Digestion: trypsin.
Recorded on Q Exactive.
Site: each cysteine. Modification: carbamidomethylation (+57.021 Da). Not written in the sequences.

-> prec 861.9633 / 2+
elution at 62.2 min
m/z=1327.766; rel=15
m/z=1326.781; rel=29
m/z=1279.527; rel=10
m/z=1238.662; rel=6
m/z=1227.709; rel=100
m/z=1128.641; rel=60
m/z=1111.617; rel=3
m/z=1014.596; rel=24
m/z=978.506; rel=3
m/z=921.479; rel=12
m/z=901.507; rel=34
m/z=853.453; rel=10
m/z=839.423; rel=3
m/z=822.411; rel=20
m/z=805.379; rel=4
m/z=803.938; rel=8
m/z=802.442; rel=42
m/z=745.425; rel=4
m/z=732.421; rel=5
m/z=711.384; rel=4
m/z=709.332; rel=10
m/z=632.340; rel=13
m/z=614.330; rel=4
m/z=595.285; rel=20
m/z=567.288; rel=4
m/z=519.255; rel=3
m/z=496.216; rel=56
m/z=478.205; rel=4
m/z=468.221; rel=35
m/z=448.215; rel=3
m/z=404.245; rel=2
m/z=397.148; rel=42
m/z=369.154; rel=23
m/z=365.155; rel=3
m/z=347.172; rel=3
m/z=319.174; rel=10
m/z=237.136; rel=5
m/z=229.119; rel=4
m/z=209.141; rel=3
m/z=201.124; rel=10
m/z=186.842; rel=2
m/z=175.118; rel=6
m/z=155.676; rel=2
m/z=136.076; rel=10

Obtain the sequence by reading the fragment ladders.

The 2+ precursor at m/z 861.9633 corresponds to a neutral mass of 1721.912 Da.

Reading the y ions from the C-terminus, with water plus a proton (19.018) as the start:
y1 175.118: +156.100 = R
y3 319.174: +144.056 = perhaps G + S (order unknown)
y4 448.215: +129.041 = E
y5 519.255: +71.040 = A
y6 632.340: +113.085 = L/I
y7 745.425: +113.085 = L/I
y8 802.442: +57.017 = G
y9 901.507: +99.065 = V
y10 1014.596: +113.089 = L/I
y11 1128.641: +114.045 = N
y12 1227.709: +99.068 = V
y13 1326.781: +99.072 = V
End of the y ladder to MH+: 396.14 = a stretch of undetermined residues

Here is the b series, read from the N-terminus and starting from a proton (1.007):
b 397.148: +396.141 = a stretch of undetermined residues
b 496.216: +99.068 = V
b 595.285: +99.069 = V
b 709.332: +114.047 = N
b 822.411: +113.079 = L/I
b 921.479: +99.068 = V
b 978.506: +57.027 = G

So far the sequence reads [gap 396.141]VVNLVGLLAE[gap 144.056]R, with masses in place of the unread parts. Leu and Ile weigh the same, so both are written L.

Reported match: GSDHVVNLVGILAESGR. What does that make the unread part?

396.141 Da is GSDH, whose residues add up to 396.139.
144.056 Da is SG, whose residues add up to 144.053.
The peptide's calculated mass is 1721.906 Da.

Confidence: 99%
Ions assigned:
y12 1227.709
y11 1128.641
b5 496.216
y8 802.442
b4 397.148
a5 468.221
y9 901.507
y13 1326.781
y10 1014.596
a4 369.154
b8 822.411
b6 595.285
y6 632.340
b9 921.479
y3 319.174
precursor-NH3 2+ 853.453
b7 709.332
y1 175.118
HV internal 237.136
y14 2+ 732.421
b8-NH3 805.379
b5-H2O 478.205
y6-H2O 614.330
y7 745.425
a6 567.288
y5 519.255
HV-CO internal 209.141
b10 978.506
y11-NH3 1111.617
y4 448.215